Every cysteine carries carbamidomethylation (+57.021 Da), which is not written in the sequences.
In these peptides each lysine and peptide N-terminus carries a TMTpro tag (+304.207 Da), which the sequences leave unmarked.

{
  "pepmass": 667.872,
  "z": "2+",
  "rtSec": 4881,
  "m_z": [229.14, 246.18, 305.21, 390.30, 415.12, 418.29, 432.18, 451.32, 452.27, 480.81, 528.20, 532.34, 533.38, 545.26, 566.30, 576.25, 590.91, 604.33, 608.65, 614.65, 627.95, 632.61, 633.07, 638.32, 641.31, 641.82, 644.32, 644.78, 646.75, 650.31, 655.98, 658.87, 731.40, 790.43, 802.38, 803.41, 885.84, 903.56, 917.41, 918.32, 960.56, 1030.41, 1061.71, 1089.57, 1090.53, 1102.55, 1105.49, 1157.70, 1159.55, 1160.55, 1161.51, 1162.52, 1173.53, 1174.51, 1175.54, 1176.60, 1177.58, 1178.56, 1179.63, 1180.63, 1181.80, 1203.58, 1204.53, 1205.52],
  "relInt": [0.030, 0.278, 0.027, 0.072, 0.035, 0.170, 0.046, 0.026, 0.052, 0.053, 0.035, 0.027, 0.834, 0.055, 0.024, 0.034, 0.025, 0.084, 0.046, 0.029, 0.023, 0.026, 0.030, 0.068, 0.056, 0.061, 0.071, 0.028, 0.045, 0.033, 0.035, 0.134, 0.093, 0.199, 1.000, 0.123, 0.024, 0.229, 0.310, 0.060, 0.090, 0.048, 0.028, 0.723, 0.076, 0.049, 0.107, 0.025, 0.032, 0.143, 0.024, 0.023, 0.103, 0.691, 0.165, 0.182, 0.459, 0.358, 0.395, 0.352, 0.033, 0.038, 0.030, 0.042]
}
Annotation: y_2 +AR 246.18 | y_4 +GE 432.18 | y_5 +L 545.26 | y_6 +W 731.40 | y_7 +A 802.38 | y_8 +D 917.41 | b_1 +I 418.29 | b_2 +D 533.38 | b_3 +A 604.33 | b_4 +W 790.43 | b_5 +L 903.56 | b_6 +G 960.56 | b_7 +E 1089.57 | b_8 +A 1160.55 | y_2-NH3 229.14 | y_4-NH3 415.12 | y_5-NH3 528.20 | a_1 390.30 | precursor-H2O^2+ 658.87 | y_7 isotope 803.41 | y_8 isotope 918.32 | b_7 isotope 1090.53 | b_8 isotope 1161.51
Interpretation: IDAWLGEAR
Assignment confidence: high, 99%
Mods: only the fixed ones
Elemental formula: C54[13C]7H96N14[15N]2O17
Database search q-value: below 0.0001
Taxon: Streptomyces formicae

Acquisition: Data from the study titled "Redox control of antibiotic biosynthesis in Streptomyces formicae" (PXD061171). Source species: Streptomyces formicae. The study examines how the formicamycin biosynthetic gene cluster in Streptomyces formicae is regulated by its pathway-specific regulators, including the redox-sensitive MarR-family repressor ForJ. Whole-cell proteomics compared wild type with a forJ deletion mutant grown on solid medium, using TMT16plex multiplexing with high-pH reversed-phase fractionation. Recorded for this sample: material: whole-cell biomass; medium: SFM agar; time: 5 days growth. Proteins were subjected to digestion with trypsin. For these measurements the instrument was Orbitrap Eclipse and fragmentation was done by CID. Fragment tolerance: 0.5 m/z.